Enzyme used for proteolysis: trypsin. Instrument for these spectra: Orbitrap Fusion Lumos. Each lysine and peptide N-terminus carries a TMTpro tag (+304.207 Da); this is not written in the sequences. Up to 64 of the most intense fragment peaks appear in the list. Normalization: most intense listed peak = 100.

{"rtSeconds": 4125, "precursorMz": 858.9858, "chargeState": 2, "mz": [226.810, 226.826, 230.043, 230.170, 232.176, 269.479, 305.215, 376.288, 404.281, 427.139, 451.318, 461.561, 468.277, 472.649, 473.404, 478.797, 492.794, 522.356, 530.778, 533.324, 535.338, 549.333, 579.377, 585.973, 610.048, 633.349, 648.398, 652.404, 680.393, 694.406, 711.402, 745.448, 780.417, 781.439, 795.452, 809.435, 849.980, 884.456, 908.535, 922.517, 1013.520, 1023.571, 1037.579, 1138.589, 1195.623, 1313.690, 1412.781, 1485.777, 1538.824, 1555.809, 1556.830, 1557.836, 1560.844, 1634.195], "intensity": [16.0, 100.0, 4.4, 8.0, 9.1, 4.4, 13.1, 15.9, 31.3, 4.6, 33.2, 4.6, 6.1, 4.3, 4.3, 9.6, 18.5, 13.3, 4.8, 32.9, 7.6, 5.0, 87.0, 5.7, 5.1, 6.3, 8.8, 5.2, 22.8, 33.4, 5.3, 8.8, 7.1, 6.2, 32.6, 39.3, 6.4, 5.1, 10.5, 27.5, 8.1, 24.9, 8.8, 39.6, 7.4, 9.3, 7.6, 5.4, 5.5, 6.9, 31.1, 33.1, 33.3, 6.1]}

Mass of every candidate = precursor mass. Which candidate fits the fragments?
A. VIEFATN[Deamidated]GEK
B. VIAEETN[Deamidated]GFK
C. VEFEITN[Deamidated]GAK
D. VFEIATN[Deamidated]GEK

Option C, VEFEITN[Deamidated]GAK. The b and y ion matches total 3 for A, 3 for B, 16 for C and 5 for D.

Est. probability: 99%
Explained peaks: cleaved tag = 305.215 | a1 = 376.288 | b1 = 404.281 | y1 = 451.318 | y2 = 522.356 | b2 = 533.324 | y3 = 579.377 | b3 = 680.393 | y4 = 694.406 | a4 = 781.439 | y5 = 795.452 | b4 = 809.435 | prec-H2O^2 = 849.980 | y6 = 908.535 | b5 = 922.517 | b6 = 1023.571 | y7 = 1037.579 | b7 = 1138.589 | b8 = 1195.623 | y9 = 1313.690